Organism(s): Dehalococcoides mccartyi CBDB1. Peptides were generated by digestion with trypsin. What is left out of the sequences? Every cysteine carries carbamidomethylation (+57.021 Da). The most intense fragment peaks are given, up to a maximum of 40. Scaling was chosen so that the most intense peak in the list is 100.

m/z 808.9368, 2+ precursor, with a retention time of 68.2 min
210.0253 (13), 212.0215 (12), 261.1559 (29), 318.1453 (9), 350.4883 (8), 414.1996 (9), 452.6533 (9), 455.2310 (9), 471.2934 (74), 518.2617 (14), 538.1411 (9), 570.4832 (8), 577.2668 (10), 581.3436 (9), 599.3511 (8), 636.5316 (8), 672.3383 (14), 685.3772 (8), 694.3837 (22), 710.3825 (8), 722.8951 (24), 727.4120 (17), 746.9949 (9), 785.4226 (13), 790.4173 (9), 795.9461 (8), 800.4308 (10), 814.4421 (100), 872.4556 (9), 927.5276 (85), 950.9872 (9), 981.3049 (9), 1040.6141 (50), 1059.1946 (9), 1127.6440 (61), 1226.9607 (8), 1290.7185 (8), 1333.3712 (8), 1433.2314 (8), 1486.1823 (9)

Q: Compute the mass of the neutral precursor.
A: The expression (m/z − 1.00728) × 2 evaluates to 1615.859 Da.

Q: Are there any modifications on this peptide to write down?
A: No reportable modification.

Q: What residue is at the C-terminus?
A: It is lysine (K).

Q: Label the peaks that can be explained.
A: 261.1559: y(3)+, 471.2934: y(5)+, 599.3511: y(6)+, 727.4120: y(7)+, 814.4421: y(8)+, 927.5276: y(9)+, 1040.6141: y(10)+, 1127.6440: y(11)+, 1290.7185: y(12)+, 694.3837: y(13)++, 722.8951: y(14)++, 577.2668: b(6)+, 710.3825: y(7)-NH3+, 685.3772: y(13)-H2O++, 672.3383: b(7)-H2O+, 785.4226: b(8)-H2O+, 872.4556: b(9)-H2O+, 800.4308: precursor-NH3++, 318.1453: int GPY

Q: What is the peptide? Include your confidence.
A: ATGPYSLISQQPLGGK - 99%

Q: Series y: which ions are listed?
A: y3, y5, y6, y7, y8, y9, y10, y11, y12, y13 and y14.

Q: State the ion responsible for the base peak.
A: mz=814.4421; ion=y(8)+; description=the last 8 residues (SQQPLGGK), charge 1+

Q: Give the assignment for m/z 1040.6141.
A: Identity of m/z 1040.6141: y(10)+ - the last 10 residues (LISQQPLGGK), charge 1+.

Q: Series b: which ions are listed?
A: b6.